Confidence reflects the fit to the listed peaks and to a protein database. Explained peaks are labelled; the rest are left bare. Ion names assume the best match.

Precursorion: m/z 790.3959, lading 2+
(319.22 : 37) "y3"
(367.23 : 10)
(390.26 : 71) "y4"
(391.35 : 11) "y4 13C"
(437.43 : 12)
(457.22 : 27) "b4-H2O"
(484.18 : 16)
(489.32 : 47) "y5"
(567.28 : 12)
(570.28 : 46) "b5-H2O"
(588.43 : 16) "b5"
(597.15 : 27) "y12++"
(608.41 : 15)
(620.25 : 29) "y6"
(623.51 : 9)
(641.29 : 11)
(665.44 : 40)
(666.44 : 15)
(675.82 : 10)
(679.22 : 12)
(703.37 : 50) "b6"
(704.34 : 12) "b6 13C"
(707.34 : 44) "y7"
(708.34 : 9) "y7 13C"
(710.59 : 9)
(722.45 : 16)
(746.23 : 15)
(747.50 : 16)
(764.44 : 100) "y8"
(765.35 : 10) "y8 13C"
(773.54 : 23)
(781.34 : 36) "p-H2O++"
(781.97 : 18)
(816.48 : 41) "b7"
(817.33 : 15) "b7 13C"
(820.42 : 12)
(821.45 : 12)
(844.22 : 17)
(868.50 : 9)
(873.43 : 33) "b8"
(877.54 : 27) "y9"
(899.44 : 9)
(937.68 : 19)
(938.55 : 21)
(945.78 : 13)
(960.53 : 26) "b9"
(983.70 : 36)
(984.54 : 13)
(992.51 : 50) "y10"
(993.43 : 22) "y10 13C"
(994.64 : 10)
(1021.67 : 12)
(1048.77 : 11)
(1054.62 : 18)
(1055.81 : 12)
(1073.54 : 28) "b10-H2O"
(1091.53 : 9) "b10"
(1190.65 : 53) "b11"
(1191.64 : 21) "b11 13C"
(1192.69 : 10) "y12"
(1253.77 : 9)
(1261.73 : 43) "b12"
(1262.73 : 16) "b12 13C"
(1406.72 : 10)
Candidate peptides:
1. [Gln->pyro-Glu]-QIYSLDLGSMVAGSR (prob. 99%)
PTMs: cyclisation to pyroglutamate on the N-terminus
Chemical formula: C68H110N18O23S
Backbone bonds with an ion: 9 of 14
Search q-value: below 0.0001
Measured neutral mass: 1578.777 Da

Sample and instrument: The sample is from Cutibacterium granulosum DSM 20700. The peptides result from digestion with trypsin. The instrument in this experiment was Orbitrap Fusion Lumos; ions were fragmented by CID. Expect fragment mass errors of up to 0.5 m/z.